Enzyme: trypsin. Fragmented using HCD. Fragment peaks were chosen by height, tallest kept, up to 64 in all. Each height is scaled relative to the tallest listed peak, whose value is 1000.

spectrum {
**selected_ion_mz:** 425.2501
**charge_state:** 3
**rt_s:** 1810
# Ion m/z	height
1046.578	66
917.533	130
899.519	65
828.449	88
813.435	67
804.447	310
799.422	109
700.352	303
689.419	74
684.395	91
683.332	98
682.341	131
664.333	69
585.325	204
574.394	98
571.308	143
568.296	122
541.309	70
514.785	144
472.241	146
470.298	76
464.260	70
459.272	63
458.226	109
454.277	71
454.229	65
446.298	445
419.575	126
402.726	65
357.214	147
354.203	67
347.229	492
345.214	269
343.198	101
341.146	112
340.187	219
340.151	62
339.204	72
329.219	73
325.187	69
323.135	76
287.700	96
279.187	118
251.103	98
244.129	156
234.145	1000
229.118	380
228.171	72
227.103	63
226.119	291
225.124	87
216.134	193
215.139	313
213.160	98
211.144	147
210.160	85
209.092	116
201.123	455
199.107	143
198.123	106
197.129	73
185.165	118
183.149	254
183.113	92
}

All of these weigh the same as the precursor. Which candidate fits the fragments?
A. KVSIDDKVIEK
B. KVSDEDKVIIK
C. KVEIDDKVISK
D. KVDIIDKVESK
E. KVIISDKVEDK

C, KVEIDDKVISK. For the b and y ions, the match counts are 2 for A, 2 for B, 19 for C, 5 for D and 2 for E.

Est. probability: 0.99
What each peak is: 183.113 -> int. IS-H2O, 185.165 -> int. VI-CO, 201.123 -> int. IS, 210.160 -> b2-H2O, 211.144 -> b2-NH3, 213.160 -> int. VI, 215.139 -> y4-NH3 2+, 216.134 -> y2-H2O, 228.171 -> b2, 229.118 -> int. VE, 234.145 -> y2, 244.129 -> int. DK, 279.187 -> y5-NH3 2+, 287.700 -> y5 2+, 329.219 -> a3, 339.204 -> b3-H2O, 340.187 -> b3-NH3, 343.198 -> int. DKV, 345.214 -> y6 2+, 347.229 -> y3, 357.214 -> b3, 402.726 -> y7 2+, 419.575 -> parent-NH3 3+, 446.298 -> y4, 458.226 -> int. DDKV, 459.272 -> y8 2+, 464.260 -> b8 2+, 470.298 -> b4, 472.241 -> int. IDDK, 514.785 -> y9-H2O 2+, 568.296 -> b5-NH3, 574.394 -> y5, 585.325 -> b5, 682.341 -> b6-H2O, 683.332 -> b6-NH3, 689.419 -> y6, 700.352 -> b6, 804.447 -> y7, 828.449 -> b7, 899.519 -> y8-H2O, 917.533 -> y8, 1046.578 -> y9